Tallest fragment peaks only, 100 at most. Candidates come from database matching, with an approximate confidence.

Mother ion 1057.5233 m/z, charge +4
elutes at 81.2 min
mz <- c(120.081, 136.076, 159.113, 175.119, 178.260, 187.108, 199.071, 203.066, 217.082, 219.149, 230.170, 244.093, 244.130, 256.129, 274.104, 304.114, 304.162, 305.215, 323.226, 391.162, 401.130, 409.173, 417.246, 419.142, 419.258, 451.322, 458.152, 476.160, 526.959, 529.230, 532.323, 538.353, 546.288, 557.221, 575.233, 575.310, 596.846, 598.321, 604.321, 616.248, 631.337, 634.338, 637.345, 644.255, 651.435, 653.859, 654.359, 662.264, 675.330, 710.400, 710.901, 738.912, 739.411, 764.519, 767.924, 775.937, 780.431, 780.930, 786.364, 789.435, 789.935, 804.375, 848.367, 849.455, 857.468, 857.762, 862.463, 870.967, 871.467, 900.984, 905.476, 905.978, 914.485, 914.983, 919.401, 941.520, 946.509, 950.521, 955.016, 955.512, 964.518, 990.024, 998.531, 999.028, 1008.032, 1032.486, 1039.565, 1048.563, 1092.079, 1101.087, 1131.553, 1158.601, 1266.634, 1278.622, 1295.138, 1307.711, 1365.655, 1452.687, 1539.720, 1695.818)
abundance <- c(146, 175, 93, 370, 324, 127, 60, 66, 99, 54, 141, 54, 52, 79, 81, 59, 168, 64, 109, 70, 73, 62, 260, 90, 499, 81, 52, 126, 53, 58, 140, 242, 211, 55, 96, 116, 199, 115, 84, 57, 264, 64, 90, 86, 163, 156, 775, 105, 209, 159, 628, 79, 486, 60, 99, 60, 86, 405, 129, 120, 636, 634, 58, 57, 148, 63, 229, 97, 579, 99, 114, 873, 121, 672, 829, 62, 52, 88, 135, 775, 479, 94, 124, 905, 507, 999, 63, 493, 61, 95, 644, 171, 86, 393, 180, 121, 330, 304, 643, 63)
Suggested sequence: (+304.21)-NPDK(+304.21)EDLGTYSVSVSDTDGVSSSFVLDEEELER (prob. 50%); alternatively (+304.21)-NPDK(+304.21)EDIGTYSVSVSDTDGVSSSFVLDEEELER (prob. 50%)
The sequence fits with Ile and with Leu.
Precursor neutral mass: 4226.064 Da
Interpreted peaks (first sequence): 120.081 = imm F, 136.076 = imm Y, 159.113 = internal SV-CO, 175.119 = y1, 187.108 = internal SV, 199.071 = internal DT-H2O, 203.066 = internal SD, 217.082 = internal DT, 244.130 = internal GVS, 274.104 = internal TDG, 304.114 = internal SDT, 304.162 = y2, 305.215 = intact tag, 409.173 = internal GTYS, 417.246 = y3, 419.142 = internal SDTD, 419.258 = b1, 532.323 = b4++, 546.288 = y4, 596.846 = b5++, 631.337 = b3, 654.359 = b6++, 675.330 = y5, 710.901 = b7++, 739.411 = b8++, 780.930 = b9-H2O++, 786.364 = y6-H2O, 789.935 = b9++, 804.375 = y6, 862.463 = b10-H2O++, 871.467 = b10++, 905.978 = b11-H2O++, 914.983 = b11++, 919.401 = y7, 955.512 = b12-H2O++, 964.518 = b12++, 999.028 = b13-H2O++, 1008.032 = b13++, 1032.486 = y8, 1048.563 = b14-H2O++, 1092.079 = b15-H2O++, 1101.087 = b15++, 1131.553 = y9, 1158.601 = b16++, 1266.634 = b18++, 1278.622 = y10, 1295.138 = b19++, 1307.711 = b6, 1365.655 = y11, 1452.687 = y12, 1539.720 = y13, 1695.818 = y15

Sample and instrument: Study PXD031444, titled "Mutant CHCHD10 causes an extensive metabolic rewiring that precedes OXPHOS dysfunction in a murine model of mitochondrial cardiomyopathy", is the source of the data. Organism(s): Mus musculus. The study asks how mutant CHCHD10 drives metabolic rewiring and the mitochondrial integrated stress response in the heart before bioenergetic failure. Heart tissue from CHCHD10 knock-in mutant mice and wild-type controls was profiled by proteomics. Recorded for this sample: material: heart. Proteolysis: trypsin. Instrument: Orbitrap Fusion Lumos (fragmentation by HCD).